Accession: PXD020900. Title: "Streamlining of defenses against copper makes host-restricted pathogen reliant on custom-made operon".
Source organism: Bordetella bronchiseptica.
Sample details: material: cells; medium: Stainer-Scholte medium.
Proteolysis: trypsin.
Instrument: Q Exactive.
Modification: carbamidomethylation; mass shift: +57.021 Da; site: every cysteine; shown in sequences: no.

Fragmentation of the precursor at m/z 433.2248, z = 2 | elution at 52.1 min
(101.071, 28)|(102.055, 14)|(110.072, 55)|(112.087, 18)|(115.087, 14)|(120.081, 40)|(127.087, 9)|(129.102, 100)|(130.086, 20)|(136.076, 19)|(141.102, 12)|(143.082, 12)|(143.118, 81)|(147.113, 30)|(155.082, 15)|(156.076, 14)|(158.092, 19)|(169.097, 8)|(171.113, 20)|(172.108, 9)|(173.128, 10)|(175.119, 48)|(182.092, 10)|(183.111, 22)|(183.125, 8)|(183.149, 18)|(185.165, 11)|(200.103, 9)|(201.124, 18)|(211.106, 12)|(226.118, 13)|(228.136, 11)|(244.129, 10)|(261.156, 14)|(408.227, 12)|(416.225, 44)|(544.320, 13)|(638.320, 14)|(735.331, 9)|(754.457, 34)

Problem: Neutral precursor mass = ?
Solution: The value is 864.435 Da, the product of (m/z − 1.00728) and 2.

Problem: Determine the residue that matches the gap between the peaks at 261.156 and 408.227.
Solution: For a gap of 147.071, the match is phenylalanine (F), with residue mass 147.068.

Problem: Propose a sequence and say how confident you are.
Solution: {"LNTEFNK": "95%"}

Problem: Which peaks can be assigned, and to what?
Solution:
102.055,imm. E
120.081,imm. F
129.102,y1-18
130.086,y1-17
147.113,y1
211.106,b2-17
228.136,b2
244.129,y2-17
261.156,y2
408.227,y3
638.320,y5
735.331,y6-17

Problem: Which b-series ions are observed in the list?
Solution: b2.

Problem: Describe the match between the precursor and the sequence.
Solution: theoretical_mz=433.2243; error=+1.1 ppm.

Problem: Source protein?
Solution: Exported protein (BB4843, A0A0H3LTI6), residues 272 to 278.

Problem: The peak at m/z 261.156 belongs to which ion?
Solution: m/z 261.156 is due to y2, that is, the last 2 residues (NK), charge 1+.